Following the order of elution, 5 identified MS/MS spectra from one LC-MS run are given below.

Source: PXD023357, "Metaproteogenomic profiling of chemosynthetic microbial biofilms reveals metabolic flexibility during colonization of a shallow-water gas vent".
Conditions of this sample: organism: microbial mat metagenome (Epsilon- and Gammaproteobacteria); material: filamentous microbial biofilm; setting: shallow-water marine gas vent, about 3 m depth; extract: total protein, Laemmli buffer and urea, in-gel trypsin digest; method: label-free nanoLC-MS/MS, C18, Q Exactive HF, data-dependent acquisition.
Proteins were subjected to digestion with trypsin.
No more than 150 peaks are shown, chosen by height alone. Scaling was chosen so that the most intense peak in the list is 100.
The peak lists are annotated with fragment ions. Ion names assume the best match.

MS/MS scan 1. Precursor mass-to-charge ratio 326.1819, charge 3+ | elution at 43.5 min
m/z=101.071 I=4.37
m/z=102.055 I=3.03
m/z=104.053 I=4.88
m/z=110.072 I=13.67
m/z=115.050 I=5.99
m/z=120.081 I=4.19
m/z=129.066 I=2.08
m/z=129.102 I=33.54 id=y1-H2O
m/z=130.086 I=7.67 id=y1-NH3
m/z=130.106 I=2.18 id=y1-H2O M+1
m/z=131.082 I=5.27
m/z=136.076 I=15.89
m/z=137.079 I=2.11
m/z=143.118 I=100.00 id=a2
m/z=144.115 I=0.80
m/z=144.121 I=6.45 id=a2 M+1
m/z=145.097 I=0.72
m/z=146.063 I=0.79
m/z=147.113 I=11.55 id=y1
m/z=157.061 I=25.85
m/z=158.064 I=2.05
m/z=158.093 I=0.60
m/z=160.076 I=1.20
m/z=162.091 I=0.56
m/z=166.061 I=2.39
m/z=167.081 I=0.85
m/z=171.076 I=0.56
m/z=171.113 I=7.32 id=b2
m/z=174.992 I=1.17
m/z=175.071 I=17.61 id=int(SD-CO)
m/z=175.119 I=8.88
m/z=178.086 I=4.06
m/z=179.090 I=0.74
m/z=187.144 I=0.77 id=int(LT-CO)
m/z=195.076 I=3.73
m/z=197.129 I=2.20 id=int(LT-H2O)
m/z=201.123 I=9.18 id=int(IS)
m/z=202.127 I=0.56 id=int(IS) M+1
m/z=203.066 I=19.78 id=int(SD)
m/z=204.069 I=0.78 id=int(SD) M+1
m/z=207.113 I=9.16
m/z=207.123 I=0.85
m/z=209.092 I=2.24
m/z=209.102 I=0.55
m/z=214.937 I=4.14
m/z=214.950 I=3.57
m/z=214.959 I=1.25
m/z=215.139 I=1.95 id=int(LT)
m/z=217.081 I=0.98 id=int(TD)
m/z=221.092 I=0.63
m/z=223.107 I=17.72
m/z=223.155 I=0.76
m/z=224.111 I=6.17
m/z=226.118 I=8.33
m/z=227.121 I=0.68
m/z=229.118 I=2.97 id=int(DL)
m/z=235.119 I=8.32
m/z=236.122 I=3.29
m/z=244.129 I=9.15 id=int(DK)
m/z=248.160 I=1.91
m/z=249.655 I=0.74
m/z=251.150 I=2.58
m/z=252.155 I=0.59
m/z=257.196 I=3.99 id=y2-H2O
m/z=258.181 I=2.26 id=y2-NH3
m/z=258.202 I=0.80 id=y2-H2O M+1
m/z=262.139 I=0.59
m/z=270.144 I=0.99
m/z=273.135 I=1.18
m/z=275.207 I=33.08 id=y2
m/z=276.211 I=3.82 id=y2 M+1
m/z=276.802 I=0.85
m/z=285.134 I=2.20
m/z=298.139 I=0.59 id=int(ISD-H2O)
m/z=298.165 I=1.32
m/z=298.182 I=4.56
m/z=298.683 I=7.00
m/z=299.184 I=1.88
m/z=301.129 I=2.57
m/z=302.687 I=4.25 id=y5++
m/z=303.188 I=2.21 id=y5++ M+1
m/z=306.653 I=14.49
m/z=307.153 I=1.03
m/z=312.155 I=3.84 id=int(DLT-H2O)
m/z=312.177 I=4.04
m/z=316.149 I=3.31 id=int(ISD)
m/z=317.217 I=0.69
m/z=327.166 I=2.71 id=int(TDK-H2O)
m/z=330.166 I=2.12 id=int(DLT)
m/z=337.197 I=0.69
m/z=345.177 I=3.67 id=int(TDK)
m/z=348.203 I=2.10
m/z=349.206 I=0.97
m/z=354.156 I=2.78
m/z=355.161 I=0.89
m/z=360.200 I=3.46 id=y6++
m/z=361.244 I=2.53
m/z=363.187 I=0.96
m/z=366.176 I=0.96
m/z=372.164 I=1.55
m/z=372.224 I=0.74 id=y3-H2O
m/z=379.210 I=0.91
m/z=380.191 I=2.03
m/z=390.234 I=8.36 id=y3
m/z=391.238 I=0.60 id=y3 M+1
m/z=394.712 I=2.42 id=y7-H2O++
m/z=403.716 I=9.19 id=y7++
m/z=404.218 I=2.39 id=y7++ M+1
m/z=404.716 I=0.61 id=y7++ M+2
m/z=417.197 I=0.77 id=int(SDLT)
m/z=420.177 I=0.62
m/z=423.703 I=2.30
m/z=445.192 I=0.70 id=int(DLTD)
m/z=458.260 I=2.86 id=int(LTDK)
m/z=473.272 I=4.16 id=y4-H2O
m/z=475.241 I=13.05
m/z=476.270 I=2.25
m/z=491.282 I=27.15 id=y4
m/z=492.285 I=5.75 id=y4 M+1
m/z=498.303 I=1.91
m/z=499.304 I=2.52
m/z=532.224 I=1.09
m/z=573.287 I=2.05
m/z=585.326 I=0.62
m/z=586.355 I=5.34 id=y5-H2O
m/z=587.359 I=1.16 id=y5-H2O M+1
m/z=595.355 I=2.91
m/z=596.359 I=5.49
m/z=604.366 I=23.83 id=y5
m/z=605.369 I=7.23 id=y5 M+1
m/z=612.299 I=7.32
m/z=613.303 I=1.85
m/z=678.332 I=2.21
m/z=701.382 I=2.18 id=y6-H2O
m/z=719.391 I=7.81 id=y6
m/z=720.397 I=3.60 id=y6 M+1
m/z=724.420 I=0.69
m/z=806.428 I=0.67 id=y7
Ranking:
  GISDLTDKK (99%)
Intensity explained: 59% | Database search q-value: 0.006

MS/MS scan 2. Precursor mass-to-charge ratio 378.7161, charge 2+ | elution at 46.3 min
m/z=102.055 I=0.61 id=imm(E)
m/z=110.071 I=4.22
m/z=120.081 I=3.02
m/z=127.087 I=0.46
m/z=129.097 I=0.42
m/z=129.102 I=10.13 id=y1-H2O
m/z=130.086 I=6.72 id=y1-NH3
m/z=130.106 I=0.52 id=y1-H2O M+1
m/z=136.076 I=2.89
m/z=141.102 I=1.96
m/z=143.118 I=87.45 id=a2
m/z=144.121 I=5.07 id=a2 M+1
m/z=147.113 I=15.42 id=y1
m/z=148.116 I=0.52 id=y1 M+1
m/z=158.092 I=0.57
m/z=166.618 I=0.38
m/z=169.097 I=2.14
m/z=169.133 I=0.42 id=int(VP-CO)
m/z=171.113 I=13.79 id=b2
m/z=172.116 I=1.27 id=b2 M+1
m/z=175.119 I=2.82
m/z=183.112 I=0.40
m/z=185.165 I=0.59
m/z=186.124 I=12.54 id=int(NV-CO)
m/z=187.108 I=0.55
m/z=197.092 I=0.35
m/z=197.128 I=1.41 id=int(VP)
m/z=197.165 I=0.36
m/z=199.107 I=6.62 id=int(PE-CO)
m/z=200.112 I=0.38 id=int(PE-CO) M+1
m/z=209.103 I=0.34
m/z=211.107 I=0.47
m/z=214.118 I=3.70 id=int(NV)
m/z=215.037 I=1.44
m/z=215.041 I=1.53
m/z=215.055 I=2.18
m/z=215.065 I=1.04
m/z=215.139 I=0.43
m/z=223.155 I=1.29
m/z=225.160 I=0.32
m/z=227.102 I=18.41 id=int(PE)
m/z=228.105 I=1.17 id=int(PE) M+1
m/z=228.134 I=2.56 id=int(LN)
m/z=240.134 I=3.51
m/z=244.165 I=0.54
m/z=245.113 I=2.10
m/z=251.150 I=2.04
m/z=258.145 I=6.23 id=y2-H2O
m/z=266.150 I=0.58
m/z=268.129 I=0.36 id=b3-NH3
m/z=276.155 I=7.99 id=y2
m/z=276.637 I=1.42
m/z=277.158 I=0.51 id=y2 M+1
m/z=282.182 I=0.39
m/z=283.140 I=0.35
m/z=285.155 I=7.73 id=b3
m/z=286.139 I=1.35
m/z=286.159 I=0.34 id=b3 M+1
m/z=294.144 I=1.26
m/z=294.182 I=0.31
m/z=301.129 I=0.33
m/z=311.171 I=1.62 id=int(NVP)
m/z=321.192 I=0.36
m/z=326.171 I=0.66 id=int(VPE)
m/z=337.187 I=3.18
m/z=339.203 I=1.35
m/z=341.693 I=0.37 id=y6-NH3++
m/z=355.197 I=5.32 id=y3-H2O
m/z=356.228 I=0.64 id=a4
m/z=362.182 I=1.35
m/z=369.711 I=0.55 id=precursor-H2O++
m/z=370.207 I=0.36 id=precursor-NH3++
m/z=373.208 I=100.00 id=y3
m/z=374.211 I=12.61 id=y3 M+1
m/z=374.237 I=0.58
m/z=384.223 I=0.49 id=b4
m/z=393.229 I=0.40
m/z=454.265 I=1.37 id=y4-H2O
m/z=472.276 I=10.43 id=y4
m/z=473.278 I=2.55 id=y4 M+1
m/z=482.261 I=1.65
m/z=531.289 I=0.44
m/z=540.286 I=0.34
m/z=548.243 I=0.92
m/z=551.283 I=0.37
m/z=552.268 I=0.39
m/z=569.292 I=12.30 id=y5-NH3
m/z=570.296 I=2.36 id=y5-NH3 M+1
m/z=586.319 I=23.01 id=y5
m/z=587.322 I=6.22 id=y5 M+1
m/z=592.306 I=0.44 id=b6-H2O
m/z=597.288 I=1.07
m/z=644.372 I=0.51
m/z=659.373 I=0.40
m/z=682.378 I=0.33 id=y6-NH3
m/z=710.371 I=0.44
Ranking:
  GLNVPEK (90%)
Intensity explained: 87% | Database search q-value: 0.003

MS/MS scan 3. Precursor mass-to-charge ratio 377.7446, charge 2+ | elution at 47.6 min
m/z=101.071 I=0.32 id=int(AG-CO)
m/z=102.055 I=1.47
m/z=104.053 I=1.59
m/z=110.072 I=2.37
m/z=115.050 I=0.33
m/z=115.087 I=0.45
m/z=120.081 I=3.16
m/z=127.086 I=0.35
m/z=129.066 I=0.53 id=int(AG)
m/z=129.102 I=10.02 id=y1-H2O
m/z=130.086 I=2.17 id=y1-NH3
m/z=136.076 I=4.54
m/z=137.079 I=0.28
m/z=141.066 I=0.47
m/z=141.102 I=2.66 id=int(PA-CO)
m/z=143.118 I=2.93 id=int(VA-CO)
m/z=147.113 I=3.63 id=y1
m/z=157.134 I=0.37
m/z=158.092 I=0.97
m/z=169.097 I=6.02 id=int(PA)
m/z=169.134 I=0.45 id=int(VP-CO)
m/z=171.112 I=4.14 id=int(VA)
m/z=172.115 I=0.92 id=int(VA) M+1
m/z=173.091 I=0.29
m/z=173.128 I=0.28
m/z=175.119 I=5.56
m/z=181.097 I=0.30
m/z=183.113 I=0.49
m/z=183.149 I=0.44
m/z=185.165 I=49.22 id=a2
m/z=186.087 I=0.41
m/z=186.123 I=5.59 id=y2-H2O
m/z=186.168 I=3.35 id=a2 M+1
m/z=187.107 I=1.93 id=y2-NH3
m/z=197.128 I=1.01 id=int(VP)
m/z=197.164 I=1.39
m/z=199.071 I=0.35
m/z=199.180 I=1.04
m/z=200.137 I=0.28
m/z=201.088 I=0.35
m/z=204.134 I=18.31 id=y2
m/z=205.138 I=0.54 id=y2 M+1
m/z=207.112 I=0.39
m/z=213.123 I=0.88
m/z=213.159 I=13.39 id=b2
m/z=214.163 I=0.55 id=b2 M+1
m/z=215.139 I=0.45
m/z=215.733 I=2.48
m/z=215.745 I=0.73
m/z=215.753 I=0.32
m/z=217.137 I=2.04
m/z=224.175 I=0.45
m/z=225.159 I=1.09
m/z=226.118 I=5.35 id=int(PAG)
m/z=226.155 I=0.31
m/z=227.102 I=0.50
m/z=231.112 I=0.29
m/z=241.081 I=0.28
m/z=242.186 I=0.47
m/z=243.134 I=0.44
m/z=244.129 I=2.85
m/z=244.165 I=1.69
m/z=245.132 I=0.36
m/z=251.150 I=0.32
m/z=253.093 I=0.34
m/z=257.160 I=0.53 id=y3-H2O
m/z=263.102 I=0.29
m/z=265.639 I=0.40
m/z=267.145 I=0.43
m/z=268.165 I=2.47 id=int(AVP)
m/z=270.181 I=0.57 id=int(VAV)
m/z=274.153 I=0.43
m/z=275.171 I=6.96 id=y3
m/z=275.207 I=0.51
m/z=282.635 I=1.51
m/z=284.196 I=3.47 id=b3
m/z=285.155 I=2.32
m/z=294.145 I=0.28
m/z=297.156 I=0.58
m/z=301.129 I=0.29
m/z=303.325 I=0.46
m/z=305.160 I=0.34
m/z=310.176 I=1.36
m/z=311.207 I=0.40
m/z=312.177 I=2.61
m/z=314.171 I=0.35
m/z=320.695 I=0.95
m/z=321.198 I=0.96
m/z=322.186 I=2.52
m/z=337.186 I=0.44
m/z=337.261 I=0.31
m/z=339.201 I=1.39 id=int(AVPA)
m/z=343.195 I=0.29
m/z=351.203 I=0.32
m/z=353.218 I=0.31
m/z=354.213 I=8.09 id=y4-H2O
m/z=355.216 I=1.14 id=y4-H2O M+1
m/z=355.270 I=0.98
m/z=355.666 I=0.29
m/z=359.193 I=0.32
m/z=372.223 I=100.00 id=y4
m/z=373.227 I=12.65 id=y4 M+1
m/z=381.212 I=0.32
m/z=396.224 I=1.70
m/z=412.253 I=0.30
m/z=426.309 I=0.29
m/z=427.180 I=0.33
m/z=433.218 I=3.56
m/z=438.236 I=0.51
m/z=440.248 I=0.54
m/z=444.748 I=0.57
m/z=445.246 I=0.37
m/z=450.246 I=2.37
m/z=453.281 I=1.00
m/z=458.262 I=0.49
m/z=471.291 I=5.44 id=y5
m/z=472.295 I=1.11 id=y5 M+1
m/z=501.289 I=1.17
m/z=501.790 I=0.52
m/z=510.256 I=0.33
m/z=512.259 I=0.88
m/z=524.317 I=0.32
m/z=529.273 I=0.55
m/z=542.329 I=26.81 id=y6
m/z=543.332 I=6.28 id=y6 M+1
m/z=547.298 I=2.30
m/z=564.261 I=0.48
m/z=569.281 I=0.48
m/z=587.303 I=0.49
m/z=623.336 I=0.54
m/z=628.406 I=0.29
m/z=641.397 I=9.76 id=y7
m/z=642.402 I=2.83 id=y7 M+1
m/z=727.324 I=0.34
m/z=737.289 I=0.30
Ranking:
  IVAVPAGK (98%)
Intensity explained: 79% | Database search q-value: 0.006

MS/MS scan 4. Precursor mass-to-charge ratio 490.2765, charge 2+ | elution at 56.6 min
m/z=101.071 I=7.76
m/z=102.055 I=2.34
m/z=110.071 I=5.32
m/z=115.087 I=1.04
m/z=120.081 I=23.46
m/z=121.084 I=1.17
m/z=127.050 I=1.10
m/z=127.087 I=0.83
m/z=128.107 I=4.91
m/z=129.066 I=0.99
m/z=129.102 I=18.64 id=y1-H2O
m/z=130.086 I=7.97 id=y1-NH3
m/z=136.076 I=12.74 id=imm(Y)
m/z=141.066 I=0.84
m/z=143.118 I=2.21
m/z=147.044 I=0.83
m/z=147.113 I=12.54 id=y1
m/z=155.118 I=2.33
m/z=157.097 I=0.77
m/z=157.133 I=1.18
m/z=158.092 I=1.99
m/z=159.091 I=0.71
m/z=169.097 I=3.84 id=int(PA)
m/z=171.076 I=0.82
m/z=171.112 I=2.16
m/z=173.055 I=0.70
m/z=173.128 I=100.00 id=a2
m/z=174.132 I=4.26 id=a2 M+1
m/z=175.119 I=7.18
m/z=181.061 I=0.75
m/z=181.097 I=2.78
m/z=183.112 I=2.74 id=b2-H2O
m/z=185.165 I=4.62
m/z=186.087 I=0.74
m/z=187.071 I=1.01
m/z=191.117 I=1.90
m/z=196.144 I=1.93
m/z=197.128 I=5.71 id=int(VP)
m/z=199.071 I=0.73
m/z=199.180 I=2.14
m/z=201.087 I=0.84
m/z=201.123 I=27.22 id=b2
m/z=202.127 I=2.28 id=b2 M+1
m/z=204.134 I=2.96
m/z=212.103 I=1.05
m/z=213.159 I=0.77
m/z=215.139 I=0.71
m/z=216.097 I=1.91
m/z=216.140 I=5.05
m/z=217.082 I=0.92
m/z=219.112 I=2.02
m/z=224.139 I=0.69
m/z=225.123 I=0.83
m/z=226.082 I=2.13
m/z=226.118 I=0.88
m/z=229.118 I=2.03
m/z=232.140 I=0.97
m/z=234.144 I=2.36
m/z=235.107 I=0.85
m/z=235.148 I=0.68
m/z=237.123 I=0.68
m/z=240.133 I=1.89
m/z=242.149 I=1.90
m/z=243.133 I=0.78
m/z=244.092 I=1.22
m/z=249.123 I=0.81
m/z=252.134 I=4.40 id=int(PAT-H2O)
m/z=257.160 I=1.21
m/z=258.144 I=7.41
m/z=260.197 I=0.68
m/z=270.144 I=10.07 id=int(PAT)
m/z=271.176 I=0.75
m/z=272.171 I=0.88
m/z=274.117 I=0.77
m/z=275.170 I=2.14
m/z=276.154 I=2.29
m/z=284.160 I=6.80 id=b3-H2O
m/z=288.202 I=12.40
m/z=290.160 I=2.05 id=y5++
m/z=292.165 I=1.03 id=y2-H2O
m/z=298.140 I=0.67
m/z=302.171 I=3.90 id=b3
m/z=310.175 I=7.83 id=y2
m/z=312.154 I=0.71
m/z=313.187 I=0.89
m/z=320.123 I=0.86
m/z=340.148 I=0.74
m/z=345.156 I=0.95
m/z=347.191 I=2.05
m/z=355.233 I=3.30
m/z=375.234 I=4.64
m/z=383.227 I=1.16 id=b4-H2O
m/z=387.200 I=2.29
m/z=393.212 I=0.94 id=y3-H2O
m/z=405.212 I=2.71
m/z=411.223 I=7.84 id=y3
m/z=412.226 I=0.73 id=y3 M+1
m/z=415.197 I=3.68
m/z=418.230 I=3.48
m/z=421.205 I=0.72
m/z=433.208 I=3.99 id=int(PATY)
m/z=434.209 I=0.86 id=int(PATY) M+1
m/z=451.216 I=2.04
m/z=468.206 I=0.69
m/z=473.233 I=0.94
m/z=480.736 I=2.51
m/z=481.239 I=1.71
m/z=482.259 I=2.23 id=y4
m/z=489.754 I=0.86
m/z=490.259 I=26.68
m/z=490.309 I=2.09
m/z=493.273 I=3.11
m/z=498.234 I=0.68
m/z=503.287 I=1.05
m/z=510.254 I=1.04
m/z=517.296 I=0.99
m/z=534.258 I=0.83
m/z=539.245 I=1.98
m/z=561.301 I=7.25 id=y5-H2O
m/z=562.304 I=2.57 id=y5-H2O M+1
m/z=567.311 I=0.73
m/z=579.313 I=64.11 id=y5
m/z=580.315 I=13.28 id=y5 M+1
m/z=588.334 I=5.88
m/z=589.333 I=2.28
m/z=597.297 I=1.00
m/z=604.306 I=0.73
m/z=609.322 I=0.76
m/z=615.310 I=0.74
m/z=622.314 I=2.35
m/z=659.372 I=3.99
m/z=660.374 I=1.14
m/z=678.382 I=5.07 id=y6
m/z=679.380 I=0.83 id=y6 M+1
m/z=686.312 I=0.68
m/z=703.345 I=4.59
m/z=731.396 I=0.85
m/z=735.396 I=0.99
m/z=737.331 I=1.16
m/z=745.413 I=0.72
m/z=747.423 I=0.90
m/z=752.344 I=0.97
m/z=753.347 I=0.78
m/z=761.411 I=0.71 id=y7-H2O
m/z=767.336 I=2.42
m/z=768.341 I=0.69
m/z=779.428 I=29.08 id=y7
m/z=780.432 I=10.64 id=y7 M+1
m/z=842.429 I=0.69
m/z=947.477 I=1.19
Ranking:
  TVTVPATYK (99%)
Intensity explained: 60% | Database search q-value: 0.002

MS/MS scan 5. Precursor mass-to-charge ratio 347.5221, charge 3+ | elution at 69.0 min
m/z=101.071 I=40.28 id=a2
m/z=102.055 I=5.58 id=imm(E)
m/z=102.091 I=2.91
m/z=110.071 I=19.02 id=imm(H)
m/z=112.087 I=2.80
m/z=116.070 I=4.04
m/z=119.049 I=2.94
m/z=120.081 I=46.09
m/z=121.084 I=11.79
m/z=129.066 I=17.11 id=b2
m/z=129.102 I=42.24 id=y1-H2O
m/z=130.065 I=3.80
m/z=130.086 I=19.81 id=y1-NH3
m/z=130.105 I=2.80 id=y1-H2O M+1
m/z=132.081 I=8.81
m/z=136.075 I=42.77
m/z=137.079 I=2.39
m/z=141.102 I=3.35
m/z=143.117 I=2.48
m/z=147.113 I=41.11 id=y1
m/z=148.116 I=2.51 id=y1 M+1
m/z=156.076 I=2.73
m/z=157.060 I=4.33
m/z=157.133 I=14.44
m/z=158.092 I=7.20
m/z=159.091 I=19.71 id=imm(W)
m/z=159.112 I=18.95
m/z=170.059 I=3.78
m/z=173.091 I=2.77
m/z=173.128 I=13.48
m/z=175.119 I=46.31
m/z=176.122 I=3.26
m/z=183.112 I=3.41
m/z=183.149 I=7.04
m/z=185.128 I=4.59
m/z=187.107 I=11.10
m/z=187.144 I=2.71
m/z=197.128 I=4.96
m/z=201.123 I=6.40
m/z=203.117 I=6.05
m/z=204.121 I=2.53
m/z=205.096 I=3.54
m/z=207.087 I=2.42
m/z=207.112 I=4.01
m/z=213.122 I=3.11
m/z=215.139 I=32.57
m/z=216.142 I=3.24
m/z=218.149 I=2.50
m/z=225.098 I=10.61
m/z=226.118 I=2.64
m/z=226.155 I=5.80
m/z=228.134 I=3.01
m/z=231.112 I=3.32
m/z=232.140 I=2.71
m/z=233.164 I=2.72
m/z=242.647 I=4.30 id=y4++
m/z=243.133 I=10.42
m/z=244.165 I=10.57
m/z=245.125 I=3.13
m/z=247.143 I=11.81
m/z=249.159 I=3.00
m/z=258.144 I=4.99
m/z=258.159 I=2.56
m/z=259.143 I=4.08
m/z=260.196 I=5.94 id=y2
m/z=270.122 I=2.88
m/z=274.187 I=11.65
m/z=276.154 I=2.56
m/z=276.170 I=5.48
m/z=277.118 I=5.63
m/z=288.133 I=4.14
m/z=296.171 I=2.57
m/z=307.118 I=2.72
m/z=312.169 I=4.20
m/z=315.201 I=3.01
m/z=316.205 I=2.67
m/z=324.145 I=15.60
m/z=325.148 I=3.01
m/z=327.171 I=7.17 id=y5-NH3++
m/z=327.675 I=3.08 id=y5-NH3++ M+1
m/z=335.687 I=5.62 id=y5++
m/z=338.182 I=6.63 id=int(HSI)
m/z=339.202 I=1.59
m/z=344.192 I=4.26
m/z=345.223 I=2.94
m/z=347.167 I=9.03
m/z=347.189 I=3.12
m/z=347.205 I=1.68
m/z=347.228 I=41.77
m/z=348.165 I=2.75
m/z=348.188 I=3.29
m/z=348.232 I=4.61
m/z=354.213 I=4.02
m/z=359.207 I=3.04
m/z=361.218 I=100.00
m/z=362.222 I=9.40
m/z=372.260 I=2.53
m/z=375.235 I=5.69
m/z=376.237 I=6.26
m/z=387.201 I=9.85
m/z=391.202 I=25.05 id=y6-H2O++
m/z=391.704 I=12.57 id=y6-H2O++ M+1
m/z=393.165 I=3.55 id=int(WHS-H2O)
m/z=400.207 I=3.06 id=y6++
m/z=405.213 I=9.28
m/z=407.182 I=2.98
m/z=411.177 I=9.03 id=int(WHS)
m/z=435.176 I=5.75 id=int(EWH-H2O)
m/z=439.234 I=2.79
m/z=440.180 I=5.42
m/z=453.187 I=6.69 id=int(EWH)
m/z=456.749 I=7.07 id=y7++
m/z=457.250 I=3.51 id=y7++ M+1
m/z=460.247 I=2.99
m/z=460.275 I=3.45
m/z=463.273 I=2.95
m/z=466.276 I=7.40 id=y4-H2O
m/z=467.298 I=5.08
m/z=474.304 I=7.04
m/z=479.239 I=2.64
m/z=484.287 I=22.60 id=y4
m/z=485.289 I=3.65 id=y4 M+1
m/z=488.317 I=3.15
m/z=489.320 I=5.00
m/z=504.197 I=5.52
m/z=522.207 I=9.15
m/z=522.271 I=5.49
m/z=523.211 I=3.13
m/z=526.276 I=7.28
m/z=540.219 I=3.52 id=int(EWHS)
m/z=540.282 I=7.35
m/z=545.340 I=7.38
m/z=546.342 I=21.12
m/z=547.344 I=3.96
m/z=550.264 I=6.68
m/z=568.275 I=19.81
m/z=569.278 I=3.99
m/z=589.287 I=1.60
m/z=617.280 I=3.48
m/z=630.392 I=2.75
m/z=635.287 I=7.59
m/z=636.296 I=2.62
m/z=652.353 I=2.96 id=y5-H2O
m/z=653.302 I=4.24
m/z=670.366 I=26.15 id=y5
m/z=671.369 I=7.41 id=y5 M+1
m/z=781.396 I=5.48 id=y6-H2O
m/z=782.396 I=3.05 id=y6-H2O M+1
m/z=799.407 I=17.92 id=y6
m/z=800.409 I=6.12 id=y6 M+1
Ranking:
  GALEWHSIK (95%)
Intensity explained: 32% | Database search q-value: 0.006